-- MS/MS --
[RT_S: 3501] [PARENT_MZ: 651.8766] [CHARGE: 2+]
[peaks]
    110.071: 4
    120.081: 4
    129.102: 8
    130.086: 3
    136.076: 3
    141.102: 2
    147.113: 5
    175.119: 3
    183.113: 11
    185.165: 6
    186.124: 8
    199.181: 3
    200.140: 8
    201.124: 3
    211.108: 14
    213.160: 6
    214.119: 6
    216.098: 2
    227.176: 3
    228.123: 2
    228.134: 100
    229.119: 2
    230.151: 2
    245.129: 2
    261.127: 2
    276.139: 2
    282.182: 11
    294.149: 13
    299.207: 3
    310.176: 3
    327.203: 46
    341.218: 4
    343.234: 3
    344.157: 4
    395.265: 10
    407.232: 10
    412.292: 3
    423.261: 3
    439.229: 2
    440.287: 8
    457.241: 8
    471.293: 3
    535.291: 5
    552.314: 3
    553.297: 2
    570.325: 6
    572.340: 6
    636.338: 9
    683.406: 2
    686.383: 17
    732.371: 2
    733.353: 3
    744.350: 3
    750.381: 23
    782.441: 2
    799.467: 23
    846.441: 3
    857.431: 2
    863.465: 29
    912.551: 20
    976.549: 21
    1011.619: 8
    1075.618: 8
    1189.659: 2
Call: LNVLINTQIM[+15.9949]K (confidence 99%)
Mods: oxidation on M10
Monoisotopic mass: 1301.7377 Da
Backbone bonds with an ion: 10 of 10
From protein: Sugar ABC transporter substrate-binding protein (GQ588_00960, A0A857DFQ7)
Taxon: Dehalobacter restrictus
Order not shown by the fragments: none
Matched peaks: [(147.113, "y1"), (294.149, "y2"), (407.232, "y3"), (535.291, "y4"), (636.338, "y5"), (750.381, "y6"), (863.465, "y7"), (976.549, "y8"), (1075.618, "y9"), (1189.659, "y10"), (228.134, "b2"), (327.203, "b3"), (440.287, "b4"), (129.102, "y1-H2O"), (130.086, "y1-NH3"), (230.151, "y2-CH4SO"), (276.139, "y2-H2O"), (343.234, "y3-CH4SO"), (471.293, "y4-CH4SO"), (572.340, "y5-CH4SO"), (686.383, "y6-CH4SO"), (732.371, "y6-H2O"), (733.353, "y6-NH3"), (799.467, "y7-CH4SO"), (846.441, "y7-NH3"), (912.551, "y8-CH4SO"), (1011.619, "y9-CH4SO"), (211.108, "b2-NH3"), (310.176, "b3-NH3"), (423.261, "b4-NH3"), (200.140, "a2"), (299.207, "a3"), (412.292, "a4"), (185.165, "internal VL-CO"), (186.124, "internal NV-CO"), (199.181, "internal LI-CO"), (213.160, "internal VL"), (214.119, "internal NV"), (216.098, "internal NT"), (227.176, "internal LI"), (261.127, "internal IM[+15.9949]"), (341.218, "internal LIN"), (344.157, "internal NTQ"), (457.241, "internal INTQ")]

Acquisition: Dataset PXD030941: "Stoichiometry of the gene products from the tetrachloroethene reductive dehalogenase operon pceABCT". Species: Dehalobacter restrictus. Digestion protease: trypsin. Fragmentation by HCD; spectra measured on Orbitrap Exploris 480.